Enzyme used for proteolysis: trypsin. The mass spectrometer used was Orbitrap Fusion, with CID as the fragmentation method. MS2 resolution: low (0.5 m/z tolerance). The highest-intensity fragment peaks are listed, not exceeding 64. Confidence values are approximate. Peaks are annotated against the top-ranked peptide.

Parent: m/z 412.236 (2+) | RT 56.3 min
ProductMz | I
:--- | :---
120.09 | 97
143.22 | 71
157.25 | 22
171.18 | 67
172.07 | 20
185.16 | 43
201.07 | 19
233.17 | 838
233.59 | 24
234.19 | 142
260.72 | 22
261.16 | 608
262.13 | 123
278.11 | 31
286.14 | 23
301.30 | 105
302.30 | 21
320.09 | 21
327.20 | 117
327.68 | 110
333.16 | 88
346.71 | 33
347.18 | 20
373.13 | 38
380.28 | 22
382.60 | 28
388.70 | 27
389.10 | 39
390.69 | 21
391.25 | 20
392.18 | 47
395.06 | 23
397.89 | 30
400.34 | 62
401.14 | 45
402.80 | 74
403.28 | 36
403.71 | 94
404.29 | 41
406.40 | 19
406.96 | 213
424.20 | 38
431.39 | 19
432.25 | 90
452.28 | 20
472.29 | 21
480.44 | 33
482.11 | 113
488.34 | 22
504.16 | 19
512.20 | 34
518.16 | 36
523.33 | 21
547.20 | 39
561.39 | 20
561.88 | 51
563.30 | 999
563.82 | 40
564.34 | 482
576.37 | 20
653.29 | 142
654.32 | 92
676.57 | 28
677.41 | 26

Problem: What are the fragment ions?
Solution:
a2	233.17
b2	261.16
y3	301.30
y4	400.34
b3	424.20
b4	523.33
y5	563.30
y6	676.57

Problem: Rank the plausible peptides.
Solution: FIYVPGK
Confidence: very likely

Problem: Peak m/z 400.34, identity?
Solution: m/z 400.34 is identified as y4, representing the last 4 residues (VPGK), charge 1+.

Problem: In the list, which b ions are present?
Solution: b2, b3 and b4.